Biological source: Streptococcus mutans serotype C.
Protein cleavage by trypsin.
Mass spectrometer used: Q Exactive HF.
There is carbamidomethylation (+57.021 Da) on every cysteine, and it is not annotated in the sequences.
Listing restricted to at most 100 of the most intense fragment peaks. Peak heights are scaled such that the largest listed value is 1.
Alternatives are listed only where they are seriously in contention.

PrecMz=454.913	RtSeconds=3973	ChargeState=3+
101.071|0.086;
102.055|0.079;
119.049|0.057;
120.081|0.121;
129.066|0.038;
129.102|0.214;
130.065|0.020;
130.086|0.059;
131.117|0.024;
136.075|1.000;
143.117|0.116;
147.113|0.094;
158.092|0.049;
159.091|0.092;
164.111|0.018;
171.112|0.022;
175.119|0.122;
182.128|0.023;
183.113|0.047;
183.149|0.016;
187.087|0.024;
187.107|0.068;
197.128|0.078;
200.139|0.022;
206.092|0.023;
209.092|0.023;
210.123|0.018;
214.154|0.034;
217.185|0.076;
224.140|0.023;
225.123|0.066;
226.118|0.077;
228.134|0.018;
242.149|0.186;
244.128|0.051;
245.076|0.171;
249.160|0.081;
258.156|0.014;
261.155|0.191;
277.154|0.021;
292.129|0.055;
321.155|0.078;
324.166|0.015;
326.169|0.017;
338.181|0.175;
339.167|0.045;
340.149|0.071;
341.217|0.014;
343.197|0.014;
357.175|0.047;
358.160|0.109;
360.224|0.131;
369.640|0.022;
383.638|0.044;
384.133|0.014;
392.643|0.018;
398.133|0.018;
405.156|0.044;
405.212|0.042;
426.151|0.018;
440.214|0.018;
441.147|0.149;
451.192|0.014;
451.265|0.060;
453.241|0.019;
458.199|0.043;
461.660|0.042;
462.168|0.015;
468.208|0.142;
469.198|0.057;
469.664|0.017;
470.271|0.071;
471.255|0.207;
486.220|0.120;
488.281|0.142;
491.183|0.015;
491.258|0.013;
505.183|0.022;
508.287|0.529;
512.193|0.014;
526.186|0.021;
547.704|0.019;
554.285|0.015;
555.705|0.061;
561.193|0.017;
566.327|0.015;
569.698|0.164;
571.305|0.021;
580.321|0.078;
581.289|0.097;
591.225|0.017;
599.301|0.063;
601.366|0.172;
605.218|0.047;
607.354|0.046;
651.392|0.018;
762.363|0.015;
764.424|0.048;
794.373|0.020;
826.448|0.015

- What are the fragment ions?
  147.113,y1 +K
261.155,y2 +N
360.224,y3 +V
488.281,y4 +Q
601.366,y5 +L
764.424,y6 +Y
242.149,b2 +QL
357.175,b3 +D
486.220,b4 +E
599.301,b5 +L
762.363,b6 +Y
129.102,y1-H2O
130.086,y1-NH3
244.128,y2-NH3
343.197,y3-NH3
470.271,y4-H2O
471.255,y4-NH3
224.140,b2-H2O
225.123,b2-NH3
339.167,b3-H2O
340.149,b3-NH3
468.208,b4-H2O
581.289,b5-H2O
101.071,a1
214.154,a2
571.305,a5
200.139,internal QV-CO
228.134,internal QV
245.076,internal DE
249.160,internal LY-CO
277.154,internal LY
341.217,internal LQV
358.160,internal LDE
405.212,internal YLQ
102.055,immonium E
136.075,immonium Y

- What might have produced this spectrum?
  QLDELYLQVNK (confidence 99%)

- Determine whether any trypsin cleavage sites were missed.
  Count: 0.

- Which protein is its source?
  Aspartate--tRNA ligase 2 (aspS2, Q8DRV9), residues 570 to 580.

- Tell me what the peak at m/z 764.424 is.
  m/z 764.424 represents y6, namely the last 6 residues (YLQVNK), charge 1+.

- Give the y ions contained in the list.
  y1, y2, y3, y4, y5 and y6.